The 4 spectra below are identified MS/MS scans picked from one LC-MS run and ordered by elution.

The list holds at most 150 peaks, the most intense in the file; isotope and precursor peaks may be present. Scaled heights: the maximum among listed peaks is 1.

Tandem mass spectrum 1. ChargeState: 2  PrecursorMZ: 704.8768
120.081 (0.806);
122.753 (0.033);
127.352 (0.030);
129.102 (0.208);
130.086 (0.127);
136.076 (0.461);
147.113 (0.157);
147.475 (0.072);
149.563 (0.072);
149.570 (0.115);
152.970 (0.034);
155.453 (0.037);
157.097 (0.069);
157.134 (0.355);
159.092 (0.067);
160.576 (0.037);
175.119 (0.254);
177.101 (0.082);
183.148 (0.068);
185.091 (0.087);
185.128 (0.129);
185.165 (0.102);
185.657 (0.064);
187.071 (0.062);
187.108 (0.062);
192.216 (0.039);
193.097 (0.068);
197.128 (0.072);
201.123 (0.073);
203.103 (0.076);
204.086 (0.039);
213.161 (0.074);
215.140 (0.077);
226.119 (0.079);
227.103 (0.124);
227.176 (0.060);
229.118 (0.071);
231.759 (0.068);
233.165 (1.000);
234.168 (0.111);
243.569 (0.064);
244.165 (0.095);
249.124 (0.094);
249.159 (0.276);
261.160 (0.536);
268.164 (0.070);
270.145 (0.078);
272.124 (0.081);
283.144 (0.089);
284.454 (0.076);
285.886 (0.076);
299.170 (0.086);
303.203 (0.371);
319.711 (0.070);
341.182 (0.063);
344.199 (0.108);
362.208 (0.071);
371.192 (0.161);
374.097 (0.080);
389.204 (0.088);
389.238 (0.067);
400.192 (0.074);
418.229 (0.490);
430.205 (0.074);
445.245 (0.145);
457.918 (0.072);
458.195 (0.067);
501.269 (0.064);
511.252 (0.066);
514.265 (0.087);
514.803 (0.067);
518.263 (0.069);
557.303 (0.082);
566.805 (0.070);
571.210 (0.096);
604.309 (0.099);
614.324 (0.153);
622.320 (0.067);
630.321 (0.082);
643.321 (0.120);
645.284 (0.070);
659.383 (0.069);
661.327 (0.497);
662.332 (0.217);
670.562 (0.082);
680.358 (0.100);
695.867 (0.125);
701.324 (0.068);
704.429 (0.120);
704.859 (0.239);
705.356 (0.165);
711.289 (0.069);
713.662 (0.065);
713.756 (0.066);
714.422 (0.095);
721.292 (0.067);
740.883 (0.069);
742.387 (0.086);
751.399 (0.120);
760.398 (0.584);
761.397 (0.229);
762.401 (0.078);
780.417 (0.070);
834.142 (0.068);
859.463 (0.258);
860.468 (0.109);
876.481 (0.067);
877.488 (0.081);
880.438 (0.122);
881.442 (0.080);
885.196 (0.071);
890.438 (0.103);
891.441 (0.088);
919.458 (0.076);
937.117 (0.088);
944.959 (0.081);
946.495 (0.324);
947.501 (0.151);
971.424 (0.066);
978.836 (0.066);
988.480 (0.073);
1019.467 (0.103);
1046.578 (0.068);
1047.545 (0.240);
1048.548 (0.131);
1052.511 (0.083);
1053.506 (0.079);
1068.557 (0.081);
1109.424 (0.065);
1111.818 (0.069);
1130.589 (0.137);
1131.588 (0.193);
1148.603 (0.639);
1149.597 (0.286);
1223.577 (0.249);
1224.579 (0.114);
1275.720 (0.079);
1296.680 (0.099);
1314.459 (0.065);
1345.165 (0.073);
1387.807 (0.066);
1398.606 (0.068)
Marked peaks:
* 147.11 = y1+ +K
* 303.20 = y3+ +GV
* 418.23 = y4+ +D
* 604.31 = y5+ +W
* 661.33 = y6+ +G
* 760.40 = y7+ +V
* 859.46 = y8+ +V
* 946.50 = y9+ +S
* 1047.55 = y10+ +T
* 1148.60 = y11+ +T
* 261.16 = b2+ +IF
* 362.21 = b3+ +T
* 129.10 = y1-H2O+
* 130.09 = y1-NH3+
* 643.32 = y6-H2O+
* 742.39 = y7-H2O+
* 1130.59 = y11-H2O+
* 344.20 = b3-H2O+
* 445.25 = b4-H2O+
* 233.17 = a2+
* 695.87 = precursor-H2O++
* 157.10 = int VG
* 185.09 = int TT-H2O
* 187.11 = int SV
* 203.10 = int TT
* 249.12 = int FT
* 272.12 = int DGV
* 389.20 = int TTSV
* 120.08 = imm. F
* 159.09 = imm. W
* 234.17 = a2+ M+1
* 662.33 = y6+ M+1
* 761.40 = y7+ M+1
* 762.40 = y7+ M+2
* 860.47 = y8+ M+1
* 947.50 = y9+ M+1
* 1048.55 = y10+ M+1
* 1131.59 = y11-H2O+ M+1
* 1149.60 = y11+ M+1
Assignment: IFTTSVVGWDGVK
Certainty: confident
Molecular formula: C66H101N15O19; Error: -0.5 ppm

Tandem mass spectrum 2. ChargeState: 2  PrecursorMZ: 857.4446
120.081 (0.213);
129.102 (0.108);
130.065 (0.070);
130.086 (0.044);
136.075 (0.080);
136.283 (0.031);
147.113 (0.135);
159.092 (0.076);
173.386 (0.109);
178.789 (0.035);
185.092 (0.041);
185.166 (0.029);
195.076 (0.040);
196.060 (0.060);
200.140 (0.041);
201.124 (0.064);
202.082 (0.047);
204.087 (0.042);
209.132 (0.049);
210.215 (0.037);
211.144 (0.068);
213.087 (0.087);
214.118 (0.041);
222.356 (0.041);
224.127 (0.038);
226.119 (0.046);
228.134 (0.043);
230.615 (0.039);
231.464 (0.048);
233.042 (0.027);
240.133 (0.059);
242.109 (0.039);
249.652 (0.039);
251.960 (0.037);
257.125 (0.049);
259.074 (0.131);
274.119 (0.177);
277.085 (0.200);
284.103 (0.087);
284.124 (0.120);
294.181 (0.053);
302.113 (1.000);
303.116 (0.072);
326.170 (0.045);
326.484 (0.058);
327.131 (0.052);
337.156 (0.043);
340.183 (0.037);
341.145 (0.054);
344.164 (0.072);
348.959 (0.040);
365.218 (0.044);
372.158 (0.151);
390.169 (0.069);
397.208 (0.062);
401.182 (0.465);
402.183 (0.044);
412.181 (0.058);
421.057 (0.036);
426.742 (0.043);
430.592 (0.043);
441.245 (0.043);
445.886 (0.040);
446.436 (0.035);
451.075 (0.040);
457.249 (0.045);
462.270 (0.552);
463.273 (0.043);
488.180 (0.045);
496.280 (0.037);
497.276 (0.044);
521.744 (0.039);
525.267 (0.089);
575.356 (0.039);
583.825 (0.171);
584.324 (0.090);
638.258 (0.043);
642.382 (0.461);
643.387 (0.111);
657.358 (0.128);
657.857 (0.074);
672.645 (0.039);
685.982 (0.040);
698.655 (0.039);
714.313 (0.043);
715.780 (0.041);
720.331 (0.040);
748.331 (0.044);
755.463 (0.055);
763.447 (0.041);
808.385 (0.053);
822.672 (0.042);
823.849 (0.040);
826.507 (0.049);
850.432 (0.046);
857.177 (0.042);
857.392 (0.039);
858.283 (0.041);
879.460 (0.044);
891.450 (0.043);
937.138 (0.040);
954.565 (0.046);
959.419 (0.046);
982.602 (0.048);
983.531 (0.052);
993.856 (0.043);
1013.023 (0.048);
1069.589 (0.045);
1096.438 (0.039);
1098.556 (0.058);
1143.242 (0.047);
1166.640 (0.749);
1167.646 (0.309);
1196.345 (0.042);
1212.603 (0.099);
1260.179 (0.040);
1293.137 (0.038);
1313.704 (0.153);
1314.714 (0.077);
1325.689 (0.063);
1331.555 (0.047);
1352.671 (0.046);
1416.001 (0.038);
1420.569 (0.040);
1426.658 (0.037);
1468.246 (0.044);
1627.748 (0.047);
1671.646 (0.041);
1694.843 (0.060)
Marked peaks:
* 147.11 = y1+ +K
* 642.38 = y6+
* 755.46 = y7+ +L
* 826.51 = y8+ +A
* 954.57 = y9+ +Q
* 1069.59 = y10+ +D
* 1166.64 = y11+ +P
* 583.83 = y11++
* 1313.70 = y12+ +F
* 657.36 = y12++
* 302.11 = b2+ +DW
* 401.18 = b3+ +V
* 959.42 = b8+
* 129.10 = y1-H2O+
* 130.09 = y1-NH3+
* 284.10 = b2-H2O+
* 274.12 = a2+
* 185.09 = int PD-CO
* 211.14 = int LP
* 213.09 = int PD
* 284.12 = int PAD
* 341.15 = int PDQ
* 397.21 = int LPAD
* 412.18 = int PDQA
* 496.28 = int PADLV
* 525.27 = int PDQAL
* 120.08 = imm. F
* 159.09 = imm. W
* 303.12 = b2+ M+1
* 402.18 = b3+ M+1
* 584.32 = y11++ M+1
* 643.39 = y6+ M+1
* 657.86 = y12++ M+1
* 1167.65 = y11+ M+1
* 1314.71 = y12+ M+1
Assignment: DWVFPDQALPADLVK
Certainty: confident
Molecular formula: C81H120N18O23; Error: -1.6 ppm

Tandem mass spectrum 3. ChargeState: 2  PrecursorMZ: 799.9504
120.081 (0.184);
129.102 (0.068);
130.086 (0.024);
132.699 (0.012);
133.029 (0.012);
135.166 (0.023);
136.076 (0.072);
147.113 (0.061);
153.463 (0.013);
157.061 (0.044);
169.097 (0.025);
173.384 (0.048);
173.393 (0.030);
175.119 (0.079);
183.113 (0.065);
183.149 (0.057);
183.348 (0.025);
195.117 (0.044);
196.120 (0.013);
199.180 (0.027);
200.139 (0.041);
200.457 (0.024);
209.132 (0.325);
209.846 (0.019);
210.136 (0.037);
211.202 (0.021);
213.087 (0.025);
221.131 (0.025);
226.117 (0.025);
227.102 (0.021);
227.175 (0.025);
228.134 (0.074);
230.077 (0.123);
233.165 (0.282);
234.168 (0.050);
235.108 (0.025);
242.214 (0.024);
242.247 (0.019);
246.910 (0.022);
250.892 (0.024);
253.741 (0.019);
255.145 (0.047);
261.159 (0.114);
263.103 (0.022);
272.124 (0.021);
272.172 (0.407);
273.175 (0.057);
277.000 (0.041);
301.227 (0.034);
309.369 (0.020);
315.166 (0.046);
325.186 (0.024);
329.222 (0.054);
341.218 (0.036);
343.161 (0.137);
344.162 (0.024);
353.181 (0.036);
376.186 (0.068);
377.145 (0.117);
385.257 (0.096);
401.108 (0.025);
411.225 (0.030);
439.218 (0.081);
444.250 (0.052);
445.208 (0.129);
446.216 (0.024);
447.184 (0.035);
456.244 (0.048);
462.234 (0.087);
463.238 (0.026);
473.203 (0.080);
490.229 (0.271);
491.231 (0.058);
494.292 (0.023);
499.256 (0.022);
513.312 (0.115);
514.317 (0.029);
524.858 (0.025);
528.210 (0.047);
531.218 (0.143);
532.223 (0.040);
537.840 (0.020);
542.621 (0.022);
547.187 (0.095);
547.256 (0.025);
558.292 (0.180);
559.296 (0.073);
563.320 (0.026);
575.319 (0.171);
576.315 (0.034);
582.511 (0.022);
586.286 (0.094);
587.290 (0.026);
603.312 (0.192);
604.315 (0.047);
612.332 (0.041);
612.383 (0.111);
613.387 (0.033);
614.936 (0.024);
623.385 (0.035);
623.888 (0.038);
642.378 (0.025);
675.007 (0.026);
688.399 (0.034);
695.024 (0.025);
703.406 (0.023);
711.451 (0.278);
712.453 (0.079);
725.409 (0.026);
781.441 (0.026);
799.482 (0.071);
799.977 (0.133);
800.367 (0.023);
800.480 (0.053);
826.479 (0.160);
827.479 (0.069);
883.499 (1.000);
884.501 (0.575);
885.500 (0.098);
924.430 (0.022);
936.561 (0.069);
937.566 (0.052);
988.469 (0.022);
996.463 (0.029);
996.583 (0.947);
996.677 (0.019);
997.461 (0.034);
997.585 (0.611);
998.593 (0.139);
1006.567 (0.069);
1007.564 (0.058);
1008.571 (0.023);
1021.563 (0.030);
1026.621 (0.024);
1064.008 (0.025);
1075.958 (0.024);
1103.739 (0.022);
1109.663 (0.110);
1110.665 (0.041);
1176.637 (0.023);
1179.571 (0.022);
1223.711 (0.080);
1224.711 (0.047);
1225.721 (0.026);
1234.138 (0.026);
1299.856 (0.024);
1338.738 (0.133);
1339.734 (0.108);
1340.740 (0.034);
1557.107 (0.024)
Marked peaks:
* 175.12 = y1+ +R
* 272.17 = y2+ +P
* 385.26 = y3+ +I
* 513.31 = y4+ +Q
* 612.38 = y5+ +V
* 711.45 = y6+ +V
* 826.48 = y7+ +D
* 883.50 = y8+ +G
* 996.58 = y9+ +L
* 1109.66 = y10+ +I
* 1223.71 = y11+ +N
* 1338.74 = y12+ +D
* 261.16 = b2+ +LF
* 376.19 = b3+ +D
* 490.23 = b4+ +N
* 603.31 = b5+ +I
* 255.15 = y2-NH3+
* 473.20 = b4-NH3+
* 586.29 = b5-NH3+
* 233.17 = a2+
* 462.23 = a4+
* 575.32 = a5+
* 199.18 = int IL-CO
* 200.14 = int NI-CO
* 227.18 = int IL
* 228.13 = int NI
* 230.08 = int DN
* 235.11 = int FD-CO
* 263.10 = int FD
* 272.12 = int GDV
* 341.22 = int NIL
* 343.16 = int DNI
* 377.15 = int FDN
* 456.24 = int DNIL
* 120.08 = imm. F
* 234.17 = a2+ M+1
* 273.18 = y2+ M+1
* 344.16 = int DNI M+1
* 463.24 = a4+ M+1
* 491.23 = b4+ M+1
* 514.32 = y4+ M+1
* 587.29 = b5-NH3+ M+1
* 604.32 = b5+ M+1
* 613.39 = y5+ M+1
* 712.45 = y6+ M+1
* 827.48 = y7+ M+1
* 884.50 = y8+ M+1
* 885.50 = y8+ M+2
* 997.59 = y9+ M+1
* 998.59 = y9+ M+2
* 1110.67 = y10+ M+1
* 1224.71 = y11+ M+1
* 1225.72 = y11+ M+2
* 1339.73 = y12+ M+1
* 1340.74 = y12+ M+2
Assignment: LFDNILGDVVQIPR
Certainty: confident
Molecular formula: C73H119N19O21; Error: +2.2 ppm

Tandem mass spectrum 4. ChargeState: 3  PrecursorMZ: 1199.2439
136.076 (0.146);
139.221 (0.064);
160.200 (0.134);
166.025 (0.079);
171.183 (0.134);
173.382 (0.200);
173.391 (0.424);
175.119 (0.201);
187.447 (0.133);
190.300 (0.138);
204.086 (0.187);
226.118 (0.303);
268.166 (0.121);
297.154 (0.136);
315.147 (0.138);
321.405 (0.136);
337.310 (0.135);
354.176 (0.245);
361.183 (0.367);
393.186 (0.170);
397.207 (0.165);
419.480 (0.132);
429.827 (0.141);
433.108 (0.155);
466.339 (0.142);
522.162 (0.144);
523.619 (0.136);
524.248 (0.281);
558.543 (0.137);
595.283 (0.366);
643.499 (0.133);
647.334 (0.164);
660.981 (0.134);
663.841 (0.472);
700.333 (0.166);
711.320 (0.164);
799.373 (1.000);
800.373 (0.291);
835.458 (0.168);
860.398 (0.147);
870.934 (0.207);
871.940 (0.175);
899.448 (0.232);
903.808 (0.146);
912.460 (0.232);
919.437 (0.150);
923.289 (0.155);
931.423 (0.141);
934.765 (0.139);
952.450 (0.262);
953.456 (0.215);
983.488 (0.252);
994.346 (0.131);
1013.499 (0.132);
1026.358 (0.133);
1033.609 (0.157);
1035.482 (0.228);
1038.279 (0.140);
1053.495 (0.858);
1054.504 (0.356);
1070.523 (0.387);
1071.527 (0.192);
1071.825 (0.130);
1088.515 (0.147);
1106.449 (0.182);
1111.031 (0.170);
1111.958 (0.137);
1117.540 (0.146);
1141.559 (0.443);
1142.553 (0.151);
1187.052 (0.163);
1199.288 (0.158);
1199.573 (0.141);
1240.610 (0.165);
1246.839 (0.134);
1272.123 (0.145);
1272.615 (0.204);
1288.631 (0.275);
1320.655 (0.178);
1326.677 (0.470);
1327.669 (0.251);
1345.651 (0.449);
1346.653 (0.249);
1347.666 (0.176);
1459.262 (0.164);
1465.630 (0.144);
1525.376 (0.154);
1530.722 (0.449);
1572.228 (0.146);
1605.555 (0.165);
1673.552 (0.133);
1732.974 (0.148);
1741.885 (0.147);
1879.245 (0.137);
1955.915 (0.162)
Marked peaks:
* 175.12 = y1+ +R
* 361.18 = y3+ +GE
* 524.25 = y4+ +Y
* 595.28 = y5+ +A
* 799.37 = y7+ +GF
* 912.46 = y8+ +I
* 983.49 = y9+ +A
* 1070.52 = y10+ +S
* 1141.56 = y11+ +A
* 1288.63 = y12+ +F
* 1345.65 = y13+ +G
* 1530.72 = y15+ +GQ
* 870.93 = y17++ +PL
* 899.45 = y18++ +G
* 1272.12 = y25++
* 393.19 = b4+
* 952.45 = b9+
* 1053.50 = b10+ +T
* 1320.66 = b13+ +PGI
* 1035.48 = b10-H2O+
* 919.44 = b18-H2O++
* 1117.54 = b22-NH3++
* 268.17 = int PGI
* 397.21 = int PGIE
* 136.08 = imm. Y
* 800.37 = y7+ M+1
* 953.46 = b9+ M+1
* 1054.50 = b10+ M+1
* 1071.53 = y10+ M+1
* 1142.55 = y11+ M+1
* 1272.62 = y25++ M+1
* 1346.65 = y13+ M+1
* 1347.67 = y13+ M+2
Assignment: TPGHPEYGLTPGIEM[Oxidation]TTGPLGQGFASAIGFAYGER
Certainty: confident
Molecular formula: C161H239N41O51S; Error: +0.3 ppm

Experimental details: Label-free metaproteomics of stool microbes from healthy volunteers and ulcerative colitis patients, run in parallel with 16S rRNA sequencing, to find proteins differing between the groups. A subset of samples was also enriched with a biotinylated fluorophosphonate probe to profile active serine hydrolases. Conditions of this sample: organism: human gut microbiota; material: fecal microbes (stool). Protease for the digest: trypsin. The instrument in this experiment was Orbitrap Fusion; ions were fragmented by HCD.